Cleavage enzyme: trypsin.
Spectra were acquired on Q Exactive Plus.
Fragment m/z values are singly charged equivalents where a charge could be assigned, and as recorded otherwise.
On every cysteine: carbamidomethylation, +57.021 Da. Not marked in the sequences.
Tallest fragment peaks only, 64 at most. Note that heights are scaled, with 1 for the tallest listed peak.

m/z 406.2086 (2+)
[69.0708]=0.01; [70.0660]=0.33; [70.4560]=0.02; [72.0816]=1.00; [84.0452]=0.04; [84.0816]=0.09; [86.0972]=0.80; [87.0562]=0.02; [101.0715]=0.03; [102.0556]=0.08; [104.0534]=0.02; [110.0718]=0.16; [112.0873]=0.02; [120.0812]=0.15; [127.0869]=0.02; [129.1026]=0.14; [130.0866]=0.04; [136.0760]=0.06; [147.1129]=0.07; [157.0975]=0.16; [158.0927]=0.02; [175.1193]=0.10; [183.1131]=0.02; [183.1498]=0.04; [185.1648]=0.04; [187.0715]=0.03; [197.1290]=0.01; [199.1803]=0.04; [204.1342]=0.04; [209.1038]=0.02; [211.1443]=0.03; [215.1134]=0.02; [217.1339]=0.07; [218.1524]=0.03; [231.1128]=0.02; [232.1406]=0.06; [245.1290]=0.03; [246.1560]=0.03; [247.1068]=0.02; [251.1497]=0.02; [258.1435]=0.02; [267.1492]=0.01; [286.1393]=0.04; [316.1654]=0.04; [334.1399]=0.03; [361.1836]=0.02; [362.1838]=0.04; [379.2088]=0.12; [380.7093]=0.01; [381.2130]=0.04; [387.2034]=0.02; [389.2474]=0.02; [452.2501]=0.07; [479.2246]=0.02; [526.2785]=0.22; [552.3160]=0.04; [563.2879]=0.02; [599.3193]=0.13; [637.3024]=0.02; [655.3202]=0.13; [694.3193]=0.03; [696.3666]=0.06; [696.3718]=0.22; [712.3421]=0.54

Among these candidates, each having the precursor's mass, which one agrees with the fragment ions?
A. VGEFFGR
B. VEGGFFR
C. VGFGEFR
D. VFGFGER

Candidate A. In terms of matched b and y ions, the counts are 9 for A, 5 for B, 6 for C and 4 for D.

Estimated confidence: confident
Peak labels: 72.08 V immonium, 84.05 E-H2O immonium, 102.06 E immonium, 112.09 R-NH3 immonium, 120.08 F immonium, 129.10 a2+, 157.10 b2+, 158.09 y1-NH3+, 175.12 y1+, 187.07 int(GE), 215.11 y2-NH3+, 232.14 y2+, 258.14 a3+, 286.14 b3+, 334.14 int(GEF), 362.18 y3-NH3+, 379.21 y3+, 526.28 y4+, 637.30 b6+, 655.32 y5+, 712.34 y6+